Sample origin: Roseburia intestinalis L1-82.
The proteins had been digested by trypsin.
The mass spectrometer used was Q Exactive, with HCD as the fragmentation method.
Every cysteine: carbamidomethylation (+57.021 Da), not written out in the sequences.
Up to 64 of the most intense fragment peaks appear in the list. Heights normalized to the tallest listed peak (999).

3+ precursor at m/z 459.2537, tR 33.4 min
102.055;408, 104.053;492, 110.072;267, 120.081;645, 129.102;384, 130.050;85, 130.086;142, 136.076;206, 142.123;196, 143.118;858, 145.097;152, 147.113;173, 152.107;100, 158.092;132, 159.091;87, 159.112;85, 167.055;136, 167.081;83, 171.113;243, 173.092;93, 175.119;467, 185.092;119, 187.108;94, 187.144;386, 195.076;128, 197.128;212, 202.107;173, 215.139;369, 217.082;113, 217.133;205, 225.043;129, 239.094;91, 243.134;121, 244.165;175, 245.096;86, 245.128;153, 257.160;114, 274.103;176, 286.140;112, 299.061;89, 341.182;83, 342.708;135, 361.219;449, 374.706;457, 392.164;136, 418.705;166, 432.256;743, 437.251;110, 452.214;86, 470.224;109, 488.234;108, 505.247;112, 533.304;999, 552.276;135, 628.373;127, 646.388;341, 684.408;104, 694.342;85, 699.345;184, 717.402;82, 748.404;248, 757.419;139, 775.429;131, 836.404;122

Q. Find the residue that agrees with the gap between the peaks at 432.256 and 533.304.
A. The two peaks differ by 101.048; this matches threonine (T), residue mass 101.048.

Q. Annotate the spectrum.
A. y5+ = 533.30, y4+ = 432.26, y1+ = 175.12, y3+ = 361.22, immonium E = 102.06, a2+ = 187.14, b2+ = 215.14, y6+ = 646.39, b2-H2O+ = 197.13, internal-TDG = 274.10, y7-H2O+ = 757.42, y1-NH3+ = 158.09, y7+ = 775.43, y6-H2O+ = 628.37, y2-NH3+ = 257.16, internal-DGL = 286.14, b5-H2O+ = 470.22, b5+ = 488.23

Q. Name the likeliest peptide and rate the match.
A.
- LTTDGLELTASVR, probability 99%

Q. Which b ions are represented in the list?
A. b2 and b5.

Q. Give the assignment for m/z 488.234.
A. m/z 488.234 = b5+; the first 5 residues (LTTDG), charge 1+.

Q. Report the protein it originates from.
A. Cytosol non-specific dipeptidase (pepD_2, A0AAQ2UDT3), residues 355 to 367.